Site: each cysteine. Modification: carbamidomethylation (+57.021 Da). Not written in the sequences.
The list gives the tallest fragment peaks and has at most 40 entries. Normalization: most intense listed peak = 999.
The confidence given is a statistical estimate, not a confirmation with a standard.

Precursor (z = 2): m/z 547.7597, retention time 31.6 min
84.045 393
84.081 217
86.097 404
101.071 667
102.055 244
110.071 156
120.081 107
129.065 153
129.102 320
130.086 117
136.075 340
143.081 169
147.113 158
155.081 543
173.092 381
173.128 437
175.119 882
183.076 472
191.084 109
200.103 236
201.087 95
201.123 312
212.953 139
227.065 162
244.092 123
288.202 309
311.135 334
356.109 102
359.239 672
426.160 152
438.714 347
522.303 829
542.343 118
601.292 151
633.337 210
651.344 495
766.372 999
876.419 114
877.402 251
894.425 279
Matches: {"EAQDEYAIR": "99%"}
Modified residues: none
Molecular formula: C46H71N13O18
Calculated monoisotopic mass: 1093.5040 Da
Precursor mass error: +0.8 ppm
Backbone bonds with an ion: 7 of 8
Order not fixed by the main ion series: E1-A2
Peaks accounted for: imm(E-H2O) 84.045, imm(L/I) 86.097, imm(Q) 101.071, a1 102.055, imm(Y) 136.075, a2 173.092, y1 175.119, b2-H2O 183.076, internal AQ 200.103, b2 201.087, internal QD 244.092, y2 288.202, b3-H2O 311.135, y3 359.239, b4-H2O 426.160, y7-H2O(2+) 438.714, y4 522.303, y5-H2O 633.337, y5 651.344, y6 766.372, y7-H2O 876.419, y7-NH3 877.402, y7 894.425

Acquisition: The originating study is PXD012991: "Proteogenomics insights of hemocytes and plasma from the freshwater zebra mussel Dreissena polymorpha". Sample: Dreissena polymorpha. The protease used was trypsin. Which instrument? Q Exactive.